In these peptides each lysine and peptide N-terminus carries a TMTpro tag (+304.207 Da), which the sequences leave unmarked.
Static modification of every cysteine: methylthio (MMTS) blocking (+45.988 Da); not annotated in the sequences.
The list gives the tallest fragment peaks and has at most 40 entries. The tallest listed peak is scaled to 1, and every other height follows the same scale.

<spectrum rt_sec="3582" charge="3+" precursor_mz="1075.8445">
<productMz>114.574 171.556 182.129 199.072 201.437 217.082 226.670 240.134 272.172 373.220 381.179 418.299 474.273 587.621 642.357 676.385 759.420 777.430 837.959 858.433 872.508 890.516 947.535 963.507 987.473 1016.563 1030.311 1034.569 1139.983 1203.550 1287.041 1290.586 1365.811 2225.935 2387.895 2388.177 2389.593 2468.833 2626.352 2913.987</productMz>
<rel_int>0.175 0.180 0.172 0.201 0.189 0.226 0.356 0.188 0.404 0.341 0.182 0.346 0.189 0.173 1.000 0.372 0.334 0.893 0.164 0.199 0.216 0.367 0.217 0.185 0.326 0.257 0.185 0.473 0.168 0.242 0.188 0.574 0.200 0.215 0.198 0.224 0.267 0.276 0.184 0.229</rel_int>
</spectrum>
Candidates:
* LEETIGSLDTEADSGLSTDESEPATTPR - confident, 99%
Error: -8.2 ppm | Bond coverage: 14 of 27 | Protein: Specifically androgen-regulated gene protein (SARG, Q9BW04) | Protein positions: 54-81 | Species: Homo sapiens | Precursor neutral mass: 3224.512 Da | Cleavage: one end was not made by the enzyme | Order not shown by the fragments: L8-L16, T18-D19, S21-E22, P23-A24, P27-R28
Annotated peaks: 199.072 is int. DT-H2O, 217.082 is int. DT, 272.172 is y2, 373.220 is y3, 418.299 is b1, 474.273 is y4, 642.357 is y6, 676.385 is b3, 759.420 is b4-H2O, 777.430 is b4, 858.433 is y8, 872.508 is b5-H2O, 890.516 is b5, 947.535 is b6, 987.473 is y9, 1016.563 is b7-H2O, 1034.569 is b7, 1203.550 is y11, 1290.586 is y12

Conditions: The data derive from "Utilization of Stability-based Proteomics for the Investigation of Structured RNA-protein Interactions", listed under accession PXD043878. This one is from Homo sapiens. Sample conditions: strain: LNCaP; material: nuclear lysate. Cleavage enzyme: trypsin. The mass spectrometer used was Orbitrap Exploris 480, with HCD as the fragmentation method.